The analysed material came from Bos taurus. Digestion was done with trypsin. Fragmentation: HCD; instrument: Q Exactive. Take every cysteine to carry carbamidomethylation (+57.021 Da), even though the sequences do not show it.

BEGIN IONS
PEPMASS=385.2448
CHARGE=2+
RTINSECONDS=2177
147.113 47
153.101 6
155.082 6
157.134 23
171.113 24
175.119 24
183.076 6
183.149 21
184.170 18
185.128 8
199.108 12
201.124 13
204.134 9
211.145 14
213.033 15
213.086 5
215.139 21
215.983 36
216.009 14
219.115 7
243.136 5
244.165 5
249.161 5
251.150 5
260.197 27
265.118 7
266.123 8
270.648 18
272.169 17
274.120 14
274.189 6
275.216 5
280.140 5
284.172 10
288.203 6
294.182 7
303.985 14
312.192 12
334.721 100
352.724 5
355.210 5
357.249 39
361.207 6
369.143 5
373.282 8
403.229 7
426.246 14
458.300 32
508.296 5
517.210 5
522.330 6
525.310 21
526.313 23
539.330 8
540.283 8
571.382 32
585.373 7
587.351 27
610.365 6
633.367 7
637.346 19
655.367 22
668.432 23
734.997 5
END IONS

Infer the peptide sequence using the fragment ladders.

Taking the precursor at m/z 385.2448 with its charge of 2+, we get a neutral mass of 768.475 Da.

The y series goes from the C-terminus, and its starting value is water plus a proton (19.018):
y1 147.113: +128.095 = K
y2 260.197: +113.084 = L/I
y3 357.249: +97.052 = P
y4 458.300: +101.051 = T
y5 571.382: +113.082 = L/I
y6 668.432: +97.050 = P
From: last y ion; to: whole peptide (MH+); difference: 101.05 = T

The b series goes from the N-terminus, and its starting value is a proton (1.007):
b2 199.108: +198.101 = a gap that could be P + T
b3 312.192: +113.084 = L/I

It matches TPITPLK, which is 768.475 Da by calculation. Caveat: nothing in these steps tells L from I.

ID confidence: 99%
Annotation: 147.113 [y1], 171.113 [a2], 199.108 [b2], 260.197 [y2], 294.182 [b3-H2O], 312.192 [b3], 334.721 [y6(2+)], 357.249 [y3], 458.300 [y4], 522.330 [int. PITPL], 571.382 [y5], 668.432 [y6]